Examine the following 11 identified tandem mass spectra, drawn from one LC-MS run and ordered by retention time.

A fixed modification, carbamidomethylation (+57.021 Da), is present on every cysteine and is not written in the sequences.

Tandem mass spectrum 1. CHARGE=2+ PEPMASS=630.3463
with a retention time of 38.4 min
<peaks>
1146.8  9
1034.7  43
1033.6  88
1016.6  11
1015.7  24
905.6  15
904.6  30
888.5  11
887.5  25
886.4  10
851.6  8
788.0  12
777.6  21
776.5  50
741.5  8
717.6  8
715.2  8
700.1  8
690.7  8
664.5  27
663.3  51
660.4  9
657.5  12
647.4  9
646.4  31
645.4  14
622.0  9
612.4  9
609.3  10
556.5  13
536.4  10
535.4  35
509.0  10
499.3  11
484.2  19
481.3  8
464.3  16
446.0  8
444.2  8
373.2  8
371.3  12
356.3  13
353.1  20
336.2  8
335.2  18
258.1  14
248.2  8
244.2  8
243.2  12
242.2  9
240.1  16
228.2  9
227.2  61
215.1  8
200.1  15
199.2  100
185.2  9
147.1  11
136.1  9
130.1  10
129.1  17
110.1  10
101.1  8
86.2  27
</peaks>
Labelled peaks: 147.1 y1 +K; 248.2 y2 +T; 335.2 y3 +S; 464.3 y4 +E; 535.4 y5 +A; 663.3 y6 +Q; 776.5 y7 +I; 904.6 y8 +Q; 1033.6 y9 +E; 1146.8 y10 +L; 227.2 b2 +LL; 356.3 b3 +E; 484.2 b4 +Q; 129.1 y1-H2O; 645.4 y6-H2O; 646.4 y6-NH3; 887.5 y8-NH3; 199.2 a2; 536.4 y5 M+1; 647.4 y6-NH3 M+1; 664.5 y6 M+1; 777.6 y7 M+1; 888.5 y8-NH3 M+1; 905.6 y8 M+1; 1034.7 y9 M+1
Top candidate: LLEQIQAESTK
Assignment confidence: almost certain
Mods: none | Elemental formula: C54H94N14O20 | Bonds covered: 10 of 10 | Source protein: Myosin head (Motor domain) domain-containing protein (TGME49_291020, S8F3J9) | Observed mass: 1258.678 Da | Order not fixed by the main ion series: none

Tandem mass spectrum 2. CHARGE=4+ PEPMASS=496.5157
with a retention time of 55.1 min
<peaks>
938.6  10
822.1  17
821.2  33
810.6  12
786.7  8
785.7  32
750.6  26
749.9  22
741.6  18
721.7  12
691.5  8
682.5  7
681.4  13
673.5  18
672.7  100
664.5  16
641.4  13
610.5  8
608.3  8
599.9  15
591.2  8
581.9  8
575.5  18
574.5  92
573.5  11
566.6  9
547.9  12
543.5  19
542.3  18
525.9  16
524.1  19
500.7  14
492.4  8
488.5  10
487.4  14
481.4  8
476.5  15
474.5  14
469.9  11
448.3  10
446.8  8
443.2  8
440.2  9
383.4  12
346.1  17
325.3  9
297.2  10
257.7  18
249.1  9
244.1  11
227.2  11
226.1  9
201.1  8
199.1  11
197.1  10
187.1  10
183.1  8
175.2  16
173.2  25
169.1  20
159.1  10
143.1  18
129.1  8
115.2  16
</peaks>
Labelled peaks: 175.2 y1 +R; 440.2 y3 +HQ; 610.5 y5 +LG; 681.4 y6 +A; 810.6 y7 +E; 938.6 y8 +K; 469.9 y8²⁺; 543.5 y9²⁺ +F; 599.9 y10²⁺ +L; 664.5 y11²⁺ +E; 721.7 y12²⁺ +N; 749.9 y13²⁺ +G; 785.7 y14²⁺ +A; 821.2 y15²⁺ +A; 547.9 y15³⁺; 143.1 b2 +AA; 244.1 b3 +T; 542.3 b7; 226.1 b3-H2O; 325.3 b4-H2O; 115.2 a2; 492.4 precursor-H2O⁴⁺; 682.5 y6 M+1
Top candidate: AATVAAGNELFKEALGHQR
Assignment confidence: almost certain
Mods: none | Elemental formula: C86H139N27O27 | Bonds covered: 15 of 18 | Source protein: Dense granule protein GRA12 (GRA12, S8GHD8) | Observed mass: 1982.034 Da | Order not fixed by the main ion series: L15-G16, H17-Q18

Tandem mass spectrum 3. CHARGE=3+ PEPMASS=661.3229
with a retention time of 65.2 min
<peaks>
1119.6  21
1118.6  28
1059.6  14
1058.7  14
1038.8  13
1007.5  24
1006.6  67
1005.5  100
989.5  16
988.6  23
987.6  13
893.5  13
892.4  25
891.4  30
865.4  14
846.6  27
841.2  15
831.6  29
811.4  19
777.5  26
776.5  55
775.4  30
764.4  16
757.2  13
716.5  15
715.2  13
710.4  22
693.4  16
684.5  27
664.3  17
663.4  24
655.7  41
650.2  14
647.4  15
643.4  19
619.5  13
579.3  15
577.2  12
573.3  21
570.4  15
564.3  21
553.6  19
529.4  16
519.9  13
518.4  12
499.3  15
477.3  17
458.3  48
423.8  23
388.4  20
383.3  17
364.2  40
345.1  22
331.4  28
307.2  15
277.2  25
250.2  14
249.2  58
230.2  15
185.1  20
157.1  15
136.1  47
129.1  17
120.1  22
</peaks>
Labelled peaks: 307.2 y2 +CK; 364.2 y3 +G; 477.3 y4 +L; 564.3 y5 +S; 331.4 y6²⁺ +P; 776.5 y7 +D; 891.4 y8 +D; 1005.5 y9 +N; 1118.6 y10 +I; 277.2 b2 +LY; 579.3 b6; 643.4 y6-H2O; 775.4 b8-H2O; 423.8 b9-H2O²⁺; 249.2 a2; 655.7 precursor-H2O³⁺; 136.1 imm Y; 777.5 y7 M+1; 1006.6 y9 M+1; 1119.6 y10 M+1
Top candidate: LYASSGLTAINDDPSLGCK
Assignment confidence: almost certain
Mods: only the fixed ones | Elemental formula: C84H136N22O31S | Bonds covered: 11 of 18 | Source protein: MIC2-associated protein M2AP (TGME49_214940, S8GDJ1) | Observed mass: 1980.947 Da | Order not fixed by the main ion series: L1-Y2, A3-G6, L7-A9, C18-K19

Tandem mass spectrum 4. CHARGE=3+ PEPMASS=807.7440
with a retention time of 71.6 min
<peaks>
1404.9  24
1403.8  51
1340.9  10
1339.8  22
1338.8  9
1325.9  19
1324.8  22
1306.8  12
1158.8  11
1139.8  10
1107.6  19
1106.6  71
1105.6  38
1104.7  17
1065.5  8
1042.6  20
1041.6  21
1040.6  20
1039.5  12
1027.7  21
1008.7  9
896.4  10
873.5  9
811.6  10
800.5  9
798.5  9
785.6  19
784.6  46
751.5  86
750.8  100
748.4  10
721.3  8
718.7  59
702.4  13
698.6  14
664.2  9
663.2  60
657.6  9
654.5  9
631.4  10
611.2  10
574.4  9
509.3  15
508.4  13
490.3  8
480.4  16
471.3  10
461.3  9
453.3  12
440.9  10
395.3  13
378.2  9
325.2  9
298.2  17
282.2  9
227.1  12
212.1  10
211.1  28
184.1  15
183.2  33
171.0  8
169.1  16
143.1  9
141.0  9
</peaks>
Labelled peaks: 461.3 y5; 574.4 y6 +L; 784.6 y8 +PL; 1027.7 y10 +DQ; 1324.8 y13 +PAE; 663.2 y13²⁺; 698.6 y14²⁺ +A; 811.6 y16²⁺ +PE; 171.0 b2 +AV; 471.3 b5 +QTA; 800.5 b8 +VDD; 1139.8 y11-NH3; 282.2 b3-NH3; 453.3 b5-H2O; 143.1 a2; 785.6 y8 M+1; 1325.9 y13 M+1
Top candidate: AVQTAVDDPEAPAEDQPLLGGSLK
Assignment confidence: highly likely
Mods: none | Elemental formula: C104H169N27O39 | Bonds covered: 9 of 23 | Source protein: Transmembrane protein (TGME49_241000, A0A125YQU7) | Observed mass: 2420.210 Da | Order not fixed by the main ion series: A1-V2, Q3-A5, V6-D8, P9-E10, P12-E14, D15-Q16, P17-L18, G20-K24

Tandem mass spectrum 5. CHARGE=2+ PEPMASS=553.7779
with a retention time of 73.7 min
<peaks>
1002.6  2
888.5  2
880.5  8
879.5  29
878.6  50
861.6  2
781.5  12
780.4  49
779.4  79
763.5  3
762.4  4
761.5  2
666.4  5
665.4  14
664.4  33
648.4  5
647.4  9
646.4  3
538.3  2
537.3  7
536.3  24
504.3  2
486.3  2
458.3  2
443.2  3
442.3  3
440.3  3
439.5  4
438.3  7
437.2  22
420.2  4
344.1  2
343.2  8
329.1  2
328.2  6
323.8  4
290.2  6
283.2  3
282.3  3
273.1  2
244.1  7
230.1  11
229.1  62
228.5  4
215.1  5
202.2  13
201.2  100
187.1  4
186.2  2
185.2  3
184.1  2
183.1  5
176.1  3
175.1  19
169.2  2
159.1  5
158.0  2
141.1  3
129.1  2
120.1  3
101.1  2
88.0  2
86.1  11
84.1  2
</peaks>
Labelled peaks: 175.1 y1 +R; 290.2 y2 +D; 437.2 y3 +F; 536.3 y4 +V; 664.4 y5 +Q; 779.4 y6 +D; 878.6 y7 +V; 229.1 b2 +DL; 328.2 b3 +V; 443.2 b4 +D; 420.2 y3-NH3; 646.4 y5-H2O; 647.4 y5-NH3; 762.4 y6-NH3; 201.2 a2; 86.1 imm L/I; 120.1 imm F; 438.3 y3 M+1; 537.3 y4 M+1; 648.4 y5-NH3 M+1; 665.4 y5 M+1; 763.5 y6-NH3 M+1; 780.4 y6 M+1; 879.5 y7 M+1
Top candidate: DLVDQVFDR
Assignment confidence: almost certain
Mods: none | Elemental formula: C48H75N13O17 | Bonds covered: 7 of 8 | Source protein: Uncharacterized protein (TGME49_227000, S8F125) | Observed mass: 1105.541 Da | Order not fixed by the main ion series: D1-L2

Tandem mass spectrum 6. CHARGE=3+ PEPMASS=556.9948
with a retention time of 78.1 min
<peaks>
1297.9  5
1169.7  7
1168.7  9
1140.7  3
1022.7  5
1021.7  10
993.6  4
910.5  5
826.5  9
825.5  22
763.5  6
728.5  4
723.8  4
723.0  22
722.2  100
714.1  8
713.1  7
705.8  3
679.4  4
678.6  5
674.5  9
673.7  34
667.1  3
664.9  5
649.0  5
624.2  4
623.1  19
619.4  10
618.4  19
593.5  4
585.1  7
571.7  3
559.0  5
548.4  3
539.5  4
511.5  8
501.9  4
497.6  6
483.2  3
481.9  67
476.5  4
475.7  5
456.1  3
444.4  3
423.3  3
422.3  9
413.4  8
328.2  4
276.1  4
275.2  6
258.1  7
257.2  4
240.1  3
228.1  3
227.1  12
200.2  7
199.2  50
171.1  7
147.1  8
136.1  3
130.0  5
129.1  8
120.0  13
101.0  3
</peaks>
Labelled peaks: 147.1 y1 +K; 275.2 y2 +Q; 422.3 y3 +F; 618.4 y5 +PV; 501.9 y8²⁺ +LRD; 623.1 y10²⁺ +EI; 673.7 y11²⁺ +T; 722.2 y12²⁺ +P; 481.9 y12³⁺; 227.1 b2 +LL; 129.1 y1-H2O; 257.2 y2-H2O; 258.1 y2-NH3; 199.2 a2; 120.0 imm F; 423.3 y3 M+1
Top candidate: LLPTEILRDPVFQK
Assignment confidence: almost certain
Mods: none | Elemental formula: C78H129N19O21 | Bonds covered: 8 of 13 | Source protein: Polo kinase (TGME49_252500, S8F7N5) | Observed mass: 1667.963 Da | Order not fixed by the main ion series: E5-I6, L7-D9, P10-V11

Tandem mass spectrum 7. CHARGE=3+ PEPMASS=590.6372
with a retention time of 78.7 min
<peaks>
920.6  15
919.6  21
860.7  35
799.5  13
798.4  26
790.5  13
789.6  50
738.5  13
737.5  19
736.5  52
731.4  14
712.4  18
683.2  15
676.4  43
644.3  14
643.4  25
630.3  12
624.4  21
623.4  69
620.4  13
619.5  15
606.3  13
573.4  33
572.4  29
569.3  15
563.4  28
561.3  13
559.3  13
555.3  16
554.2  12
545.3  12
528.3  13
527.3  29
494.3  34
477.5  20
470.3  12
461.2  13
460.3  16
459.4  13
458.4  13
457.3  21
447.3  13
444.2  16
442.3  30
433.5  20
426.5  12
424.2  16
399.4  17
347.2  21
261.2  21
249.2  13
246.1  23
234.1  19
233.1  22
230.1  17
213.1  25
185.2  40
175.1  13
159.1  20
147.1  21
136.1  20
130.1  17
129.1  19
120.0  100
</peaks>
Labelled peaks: 147.1 y1 +K; 246.1 y2 +V; 347.2 y3 +T; 494.3 y4 +F; 623.4 y5 +E; 736.5 y6 +L; 442.3 y7²⁺ +F; 213.1 b2 +IV; 470.3 b4 +EQ; 444.2 b8²⁺; 712.4 b12²⁺; 129.1 y1-H2O; 185.2 a2; 120.0 imm F; 624.4 y5 M+1; 737.5 y6 M+1
Top candidate: IVEQSTDNFLEFTVK
Assignment confidence: almost certain
Mods: none | Elemental formula: C80H124N18O27 | Bonds covered: 9 of 14 | Source protein: Trypsin domain-containing protein (TGME49_262920, S8F4S0) | Observed mass: 1768.890 Da | Order not fixed by the main ion series: I1-V2, E3-Q4, S5-N8

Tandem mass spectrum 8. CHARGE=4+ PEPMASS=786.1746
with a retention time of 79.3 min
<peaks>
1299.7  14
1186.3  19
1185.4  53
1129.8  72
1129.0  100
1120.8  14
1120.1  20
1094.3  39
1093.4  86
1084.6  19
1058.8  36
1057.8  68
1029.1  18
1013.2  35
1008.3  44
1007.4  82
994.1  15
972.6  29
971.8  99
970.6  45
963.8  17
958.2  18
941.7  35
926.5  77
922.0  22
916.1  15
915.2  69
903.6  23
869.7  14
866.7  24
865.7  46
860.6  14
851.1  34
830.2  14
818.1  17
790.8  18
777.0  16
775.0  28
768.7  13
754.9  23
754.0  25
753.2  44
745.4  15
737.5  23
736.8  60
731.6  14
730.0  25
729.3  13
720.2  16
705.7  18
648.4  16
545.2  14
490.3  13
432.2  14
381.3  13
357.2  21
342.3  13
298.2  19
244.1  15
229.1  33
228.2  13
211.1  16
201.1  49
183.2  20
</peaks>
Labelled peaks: 490.3 y4; 648.4 y6 +SA; 381.3 y7²⁺ +L; 830.2 y15²⁺; 865.7 y16²⁺ +A; 915.2 y17²⁺ +V; 971.8 y18²⁺ +L; 1007.4 y19²⁺ +A; 1057.8 y20²⁺ +T; 705.7 y20³⁺; 1093.4 y21²⁺ +A; 729.3 y21³⁺; 1129.0 y22²⁺ +A; 753.2 y22³⁺; 1185.4 y23²⁺ +L; 790.8 y23³⁺; 1299.7 y25²⁺ +DL; 229.1 b2 +EV; 545.2 b5 +STQ; 211.1 b2-H2O; 298.2 b3-H2O; 201.1 a2
Top candidate: EVSTQDLLAATALVARPQVDTSNLSASQKK
Assignment confidence: highly likely
Mods: none | Elemental formula: C133H229N39O48 | Bonds covered: 14 of 29 | Source protein: FUSE-binding protein 2 / KH-type splicing regulatory protein (FUBP2, A0A125YI48) | Observed mass: 3140.669 Da | Order not fixed by the main ion series: E1-V2, S3-Q5, D6-L7, R16-N23, S25-A26, S27-K30

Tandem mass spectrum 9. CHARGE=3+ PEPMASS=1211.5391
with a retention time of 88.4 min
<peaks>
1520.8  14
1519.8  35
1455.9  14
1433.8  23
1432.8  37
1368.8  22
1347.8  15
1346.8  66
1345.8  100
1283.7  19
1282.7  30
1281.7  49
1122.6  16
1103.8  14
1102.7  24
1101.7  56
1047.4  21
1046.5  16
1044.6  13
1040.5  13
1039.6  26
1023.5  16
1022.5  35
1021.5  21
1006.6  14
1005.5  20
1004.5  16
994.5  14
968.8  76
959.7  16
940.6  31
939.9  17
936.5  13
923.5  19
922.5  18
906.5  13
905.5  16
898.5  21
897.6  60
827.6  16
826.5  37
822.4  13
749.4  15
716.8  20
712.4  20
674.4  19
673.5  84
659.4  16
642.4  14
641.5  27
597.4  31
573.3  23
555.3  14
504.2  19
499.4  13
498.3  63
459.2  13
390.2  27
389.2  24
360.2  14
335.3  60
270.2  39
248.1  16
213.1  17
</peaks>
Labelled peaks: 248.1 y2 +TK; 335.3 y3 +S; 498.3 y4 +Y; 597.4 y5 +V; 712.4 y6 +D; 826.5 y7 +N; 897.6 y8 +A; 1044.6 y9 +F; 1101.7 y10 +G; 1345.8 y12 +PM(ox); 673.5 y12²⁺; 1432.8 y13 +S; 1519.8 y14 +S; 968.8 y18²⁺; 1046.5 y20²⁺ +GV; 1039.6 b9; 1368.8 b25²⁺; 959.7 y18-H2O²⁺; 822.4 b7-NH3; 922.5 b8-H2O; 923.5 b8-NH3; 1021.5 b9-H2O; 1022.5 b9-NH3; 1122.6 b10-H2O; 499.4 y4 M+1; 827.6 y7 M+1; 898.5 y8 M+1; 1023.5 b9-NH3 M+1; 1040.5 b9 M+1; 1102.7 y10 M+1; 1346.8 y12 M+1; 1433.8 y13 M+1; 1520.8 y14 M+1
Top candidate: YGFNENNTVTCQIGVGPDFSSPM(ox)GFANDVYSTK
Assignment confidence: almost certain
Mods: oxidation on M23 | Elemental formula: C158H230N40O55S2 | Bonds covered: 15 of 32 | Source protein: Eukaryotic porin, putative (TGME49_218280, A0A125YIH2) | Observed mass: 3631.595 Da | Order not fixed by the main ion series: Y1-V9, T10-I13, G14-V15, G16-F19, P22-M23, T32-K33

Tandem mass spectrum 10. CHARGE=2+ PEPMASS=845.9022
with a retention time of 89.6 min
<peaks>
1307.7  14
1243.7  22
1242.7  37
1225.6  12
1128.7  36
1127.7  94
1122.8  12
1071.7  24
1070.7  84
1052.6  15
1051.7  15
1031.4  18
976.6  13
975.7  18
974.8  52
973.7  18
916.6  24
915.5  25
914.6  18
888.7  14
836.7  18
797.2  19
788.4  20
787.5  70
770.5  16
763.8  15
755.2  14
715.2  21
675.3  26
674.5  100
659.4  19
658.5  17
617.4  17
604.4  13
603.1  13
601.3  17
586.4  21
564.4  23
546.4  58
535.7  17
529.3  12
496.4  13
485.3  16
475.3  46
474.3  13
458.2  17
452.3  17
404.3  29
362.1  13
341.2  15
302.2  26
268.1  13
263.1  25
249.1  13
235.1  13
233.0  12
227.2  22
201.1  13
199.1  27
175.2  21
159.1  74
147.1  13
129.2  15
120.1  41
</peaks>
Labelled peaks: 175.2 y1 +R; 404.3 y3 +TQ; 475.3 y4 +A; 546.4 y5 +A; 674.5 y6 +Q; 787.5 y7 +L; 973.7 y8 +W; 1070.7 y9 +P; 1127.7 y10 +G; 1242.7 y11 +D; 715.2 y12²⁺ +W; 263.1 b2 +FD; 770.5 y7-NH3; 235.1 a2; 564.4 b4 or y10²⁺; 159.1 imm W; 675.3 y6 M+1; 788.4 y7 M+1; 1071.7 y9 M+1; 1128.7 y10 M+1; 1243.7 y11 M+1
Top candidate: FDWDGPWLQAATQR
Assignment confidence: almost certain
Mods: none | Elemental formula: C78H107N21O22 | Bonds covered: 11 of 13 | Source protein: Serine/threonine-protein phosphatase PGAM5, mitochondrial (TGME49_222910, S8GJQ9) | Observed mass: 1689.790 Da | Order not fixed by the main ion series: F1-D2, T12-Q13

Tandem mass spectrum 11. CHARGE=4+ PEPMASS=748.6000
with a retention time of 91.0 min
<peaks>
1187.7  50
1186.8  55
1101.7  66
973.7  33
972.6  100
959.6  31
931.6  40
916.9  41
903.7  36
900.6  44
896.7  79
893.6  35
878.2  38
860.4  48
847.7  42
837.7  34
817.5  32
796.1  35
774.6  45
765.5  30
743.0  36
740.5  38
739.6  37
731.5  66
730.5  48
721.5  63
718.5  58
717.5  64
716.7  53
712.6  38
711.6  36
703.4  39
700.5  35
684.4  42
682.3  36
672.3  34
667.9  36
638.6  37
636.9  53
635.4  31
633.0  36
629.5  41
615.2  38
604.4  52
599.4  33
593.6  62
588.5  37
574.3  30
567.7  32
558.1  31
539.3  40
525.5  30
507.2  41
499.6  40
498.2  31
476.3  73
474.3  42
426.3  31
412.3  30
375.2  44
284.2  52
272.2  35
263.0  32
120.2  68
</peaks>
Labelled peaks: 272.2 y2 +PR; 476.3 y4 +GF; 604.4 y5 +Q; 717.5 y6 +L; 774.6 y7 +G; 1186.8 y11; 721.5 y14²⁺ +PSA; 903.7 y8 or b17²⁺; 120.2 imm F
Top candidate: NDLCDVTASDAQIFPSAPADEGLQGFPR
Assignment confidence: highly likely
Mods: only the fixed ones | Elemental formula: C128H195N35O46S | Bonds covered: 7 of 27 | Source protein: Rhoptry neck protein RON5 (RON5, S8ERS3) | Observed mass: 2990.371 Da | Order not fixed by the main ion series: N1-F14, P15-A17, P18-E21, G25-F26, P27-R28

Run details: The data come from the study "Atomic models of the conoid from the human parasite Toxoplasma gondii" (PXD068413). Species: Toxoplasma gondii. Digested with trypsin. Run on Orbitrap Eclipse. Fragment tolerance: 0.5 m/z.